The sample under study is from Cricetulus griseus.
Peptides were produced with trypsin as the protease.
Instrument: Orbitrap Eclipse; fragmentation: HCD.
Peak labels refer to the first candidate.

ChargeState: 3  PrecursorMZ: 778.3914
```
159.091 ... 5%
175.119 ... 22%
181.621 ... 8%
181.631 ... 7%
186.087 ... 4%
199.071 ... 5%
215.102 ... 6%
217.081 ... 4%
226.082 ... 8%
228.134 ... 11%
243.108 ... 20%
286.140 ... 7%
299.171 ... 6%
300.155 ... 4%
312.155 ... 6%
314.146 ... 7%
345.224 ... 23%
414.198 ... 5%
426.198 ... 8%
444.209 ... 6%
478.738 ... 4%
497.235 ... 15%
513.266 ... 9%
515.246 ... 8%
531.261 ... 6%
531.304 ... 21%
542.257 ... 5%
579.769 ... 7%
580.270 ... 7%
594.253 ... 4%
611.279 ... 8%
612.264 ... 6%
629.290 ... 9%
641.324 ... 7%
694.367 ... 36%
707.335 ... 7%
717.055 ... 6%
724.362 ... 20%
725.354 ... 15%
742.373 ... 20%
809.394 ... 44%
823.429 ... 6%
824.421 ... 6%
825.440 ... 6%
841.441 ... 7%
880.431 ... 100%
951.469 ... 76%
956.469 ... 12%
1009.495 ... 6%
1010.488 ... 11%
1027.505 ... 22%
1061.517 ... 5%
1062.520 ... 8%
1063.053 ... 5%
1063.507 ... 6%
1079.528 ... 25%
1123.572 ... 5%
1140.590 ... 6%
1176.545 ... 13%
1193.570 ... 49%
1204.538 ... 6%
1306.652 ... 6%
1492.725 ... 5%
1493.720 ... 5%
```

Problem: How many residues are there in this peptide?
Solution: Length: 21 residues.

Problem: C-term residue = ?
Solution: R, arginine.

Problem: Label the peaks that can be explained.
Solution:
m/z 175.119: y(1)
m/z 345.224: y(3)
m/z 531.304: y(4)
m/z 694.367: y(5)
m/z 809.394: y(6)
m/z 880.431: y(7)
m/z 951.469: y(8)
m/z 1079.528: y(9)
m/z 1193.570: y(10)
m/z 1306.652: y(11)
m/z 1492.725: y(13)
m/z 217.081: b(2)
m/z 444.209: b(4)
m/z 515.246: b(5)
m/z 629.290: b(6)
m/z 742.373: b(7)
m/z 841.441: b(8)
m/z 956.469: b(9)
m/z 1027.505: b(10)
m/z 1140.590: b(11)
m/z 1061.517: y(9)-H2O
m/z 531.261: y(9)-H2O 2+
m/z 1176.545: y(10)-NH3
m/z 199.071: b(2)-H2O
m/z 312.155: b(3)-H2O
m/z 426.198: b(4)-H2O
m/z 497.235: b(5)-H2O
m/z 611.279: b(6)-H2O
m/z 612.264: b(6)-NH3
m/z 724.362: b(7)-H2O
m/z 823.429: b(8)-H2O
m/z 824.421: b(8)-NH3
m/z 1009.495: b(10)-H2O
m/z 1010.488: b(10)-NH3
m/z 1123.572: b(11)-NH3
m/z 186.087: int NA
m/z 215.102: int VD
m/z 228.134: int LN
m/z 243.108: int NQ
m/z 286.140: int VDA
m/z 299.171: int LNA
m/z 300.155: int DAI
m/z 314.146: int NQA
m/z 414.198: int DAIN
m/z 159.091: Imm-W
m/z 1493.720: y(13) iso1

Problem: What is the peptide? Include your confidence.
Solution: ESLNANIVDAINQAADYWGIR, probability 99%